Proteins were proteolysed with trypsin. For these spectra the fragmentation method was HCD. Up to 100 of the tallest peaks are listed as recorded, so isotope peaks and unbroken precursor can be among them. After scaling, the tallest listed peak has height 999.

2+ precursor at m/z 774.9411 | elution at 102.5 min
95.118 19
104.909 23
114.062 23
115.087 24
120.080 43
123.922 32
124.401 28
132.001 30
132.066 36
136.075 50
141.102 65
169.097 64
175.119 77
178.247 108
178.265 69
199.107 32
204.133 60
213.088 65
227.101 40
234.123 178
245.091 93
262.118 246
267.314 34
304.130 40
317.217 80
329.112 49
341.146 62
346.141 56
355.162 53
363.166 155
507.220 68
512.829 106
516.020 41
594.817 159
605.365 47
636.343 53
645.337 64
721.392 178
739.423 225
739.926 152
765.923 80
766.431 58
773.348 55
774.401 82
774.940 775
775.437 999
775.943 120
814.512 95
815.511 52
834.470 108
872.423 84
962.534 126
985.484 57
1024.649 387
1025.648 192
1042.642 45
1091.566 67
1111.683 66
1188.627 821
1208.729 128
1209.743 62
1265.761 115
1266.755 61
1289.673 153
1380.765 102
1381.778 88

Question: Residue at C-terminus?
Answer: Arginine (R).

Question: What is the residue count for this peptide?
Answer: A total of 15 residues.

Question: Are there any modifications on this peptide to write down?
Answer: No modification to report.

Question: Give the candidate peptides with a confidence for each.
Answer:
1. APDGPSPLSLNLLVR (secure, 99%)

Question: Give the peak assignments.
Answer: 141.10 (a2); 169.10 (b2); 175.12 (y1); 341.15 (b4); 507.22 (b6-H2O); 512.83 (y9²⁺); 739.42 (y14²⁺); 739.93 (y14²⁺+i); 774.94 (prec²⁺); 775.44 (prec²⁺+i); 775.94 (prec²⁺+2i); 814.51 (y7); 815.51 (y7+i); 1024.65 (y9); 1025.65 (y9+i); 1111.68 (y10); 1208.73 (y11); 1209.74 (y11+i); 1265.76 (y12); 1266.76 (y12+i); 1380.77 (y13); 1381.78 (y13+i)

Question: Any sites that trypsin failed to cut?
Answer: No.

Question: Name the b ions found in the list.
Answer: b2 and b4.